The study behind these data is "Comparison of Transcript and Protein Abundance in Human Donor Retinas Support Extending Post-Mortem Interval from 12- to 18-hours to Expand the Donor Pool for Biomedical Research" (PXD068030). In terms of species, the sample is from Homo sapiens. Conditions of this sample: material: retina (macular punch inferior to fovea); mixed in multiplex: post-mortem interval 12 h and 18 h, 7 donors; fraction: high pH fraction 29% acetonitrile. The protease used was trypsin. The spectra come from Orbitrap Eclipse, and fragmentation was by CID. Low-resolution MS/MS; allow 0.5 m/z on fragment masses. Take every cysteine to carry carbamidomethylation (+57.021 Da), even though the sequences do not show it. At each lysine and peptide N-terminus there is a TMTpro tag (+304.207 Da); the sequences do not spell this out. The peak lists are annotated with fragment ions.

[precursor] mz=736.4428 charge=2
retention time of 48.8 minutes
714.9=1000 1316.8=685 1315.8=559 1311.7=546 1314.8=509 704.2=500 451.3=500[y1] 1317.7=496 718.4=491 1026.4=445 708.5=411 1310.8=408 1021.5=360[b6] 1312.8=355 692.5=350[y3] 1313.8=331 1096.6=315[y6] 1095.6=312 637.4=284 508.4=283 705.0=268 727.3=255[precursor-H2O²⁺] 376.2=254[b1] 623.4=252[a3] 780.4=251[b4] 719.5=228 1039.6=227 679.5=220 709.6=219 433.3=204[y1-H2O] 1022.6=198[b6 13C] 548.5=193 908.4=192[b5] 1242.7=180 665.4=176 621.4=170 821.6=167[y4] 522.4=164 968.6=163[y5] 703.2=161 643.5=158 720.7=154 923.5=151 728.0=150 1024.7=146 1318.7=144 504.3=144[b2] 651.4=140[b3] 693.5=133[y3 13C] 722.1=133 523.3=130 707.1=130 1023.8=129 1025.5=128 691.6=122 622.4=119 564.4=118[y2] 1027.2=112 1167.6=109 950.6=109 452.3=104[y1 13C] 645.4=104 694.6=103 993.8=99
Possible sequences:
- AQFEQLK | 0.50
- QAFEQIK | 0.35